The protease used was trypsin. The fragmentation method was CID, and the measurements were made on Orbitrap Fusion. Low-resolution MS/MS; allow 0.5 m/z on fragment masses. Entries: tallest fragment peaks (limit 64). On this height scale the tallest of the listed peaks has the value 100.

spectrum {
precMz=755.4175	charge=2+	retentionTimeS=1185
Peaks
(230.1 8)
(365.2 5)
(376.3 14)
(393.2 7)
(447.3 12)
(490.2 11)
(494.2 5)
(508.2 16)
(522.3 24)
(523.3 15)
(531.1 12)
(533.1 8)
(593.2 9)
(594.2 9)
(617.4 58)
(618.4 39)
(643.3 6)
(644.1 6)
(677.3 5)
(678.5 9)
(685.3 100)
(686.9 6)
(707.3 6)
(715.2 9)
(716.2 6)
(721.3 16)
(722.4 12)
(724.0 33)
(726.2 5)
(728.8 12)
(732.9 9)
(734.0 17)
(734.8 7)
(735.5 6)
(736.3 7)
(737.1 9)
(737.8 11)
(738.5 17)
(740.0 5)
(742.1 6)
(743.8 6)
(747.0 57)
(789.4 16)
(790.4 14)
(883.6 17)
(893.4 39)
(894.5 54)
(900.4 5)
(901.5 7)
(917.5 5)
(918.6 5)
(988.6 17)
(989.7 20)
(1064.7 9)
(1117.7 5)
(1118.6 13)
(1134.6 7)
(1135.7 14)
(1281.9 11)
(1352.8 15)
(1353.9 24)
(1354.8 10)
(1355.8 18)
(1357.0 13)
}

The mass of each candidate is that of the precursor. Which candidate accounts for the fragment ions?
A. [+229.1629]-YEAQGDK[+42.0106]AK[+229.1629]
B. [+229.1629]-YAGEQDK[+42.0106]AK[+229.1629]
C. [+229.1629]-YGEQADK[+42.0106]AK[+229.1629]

A = [+229.1629]-YEAQGDK[+42.0106]AK[+229.1629].

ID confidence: 0.99
Annotation: y3 = 617.4 | b6 = 893.4 | b2 = 522.3 | y7 = 988.6 | y5 = 789.4 | b4 = 721.3 | y1 = 376.3 | y2 = 447.3 | b3 = 593.2 | b8 = 1134.6 | b1 = 393.2 | a1 = 365.2 | y6 = 917.5 | y8 = 1117.7 | y6-NH3 = 900.4 | a2 = 494.2